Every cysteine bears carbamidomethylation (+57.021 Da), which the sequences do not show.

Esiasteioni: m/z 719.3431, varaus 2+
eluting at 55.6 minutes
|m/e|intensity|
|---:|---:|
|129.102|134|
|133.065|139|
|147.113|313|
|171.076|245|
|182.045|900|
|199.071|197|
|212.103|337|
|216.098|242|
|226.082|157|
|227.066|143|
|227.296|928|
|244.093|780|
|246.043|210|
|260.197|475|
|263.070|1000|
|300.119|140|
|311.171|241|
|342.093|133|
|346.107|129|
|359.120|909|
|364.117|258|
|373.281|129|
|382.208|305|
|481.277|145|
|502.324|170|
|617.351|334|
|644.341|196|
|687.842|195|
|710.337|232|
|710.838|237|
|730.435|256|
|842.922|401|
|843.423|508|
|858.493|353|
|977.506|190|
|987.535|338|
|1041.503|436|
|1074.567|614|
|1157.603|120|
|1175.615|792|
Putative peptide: DM(+15.99)TSEQLDEILK
How sure: near certain, 99%
Alternative assignments: none close
PTMs: oxidation on M2
Theoretical neutral mass: 1436.6705 Da
Error: +0.8 ppm
Intensity explained: 45%
Cleavages seen: 10 of 11
Source protein: Sodium/potassium-transporting ATPase subunit alpha-2 (ATP1A2, P50993)
Annotation: y1-H2O 129.102; y1 147.113; b2-CH4SO 199.071; y2 260.197; b2 263.070; b3-CH4SO 300.119; b3-H2O 346.107; b3 364.117; y3 373.281; y4 502.324; y5 617.351; precursor-H2O²⁺ 710.337; precursor-H2O²⁺ iso1 710.838; y6 730.435; y7 858.493; y8 987.535; y9 1074.567; y10-H2O 1157.603; y10 1175.615

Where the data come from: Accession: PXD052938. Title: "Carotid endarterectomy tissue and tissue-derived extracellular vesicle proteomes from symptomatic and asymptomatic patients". The sample is from Homo sapiens. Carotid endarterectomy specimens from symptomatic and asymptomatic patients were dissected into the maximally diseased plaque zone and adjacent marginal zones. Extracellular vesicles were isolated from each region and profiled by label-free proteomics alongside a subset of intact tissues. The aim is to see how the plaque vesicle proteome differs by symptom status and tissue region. The proteins had been digested by trypsin. For these measurements the instrument was Orbitrap Exploris 480 and fragmentation was done by HCD.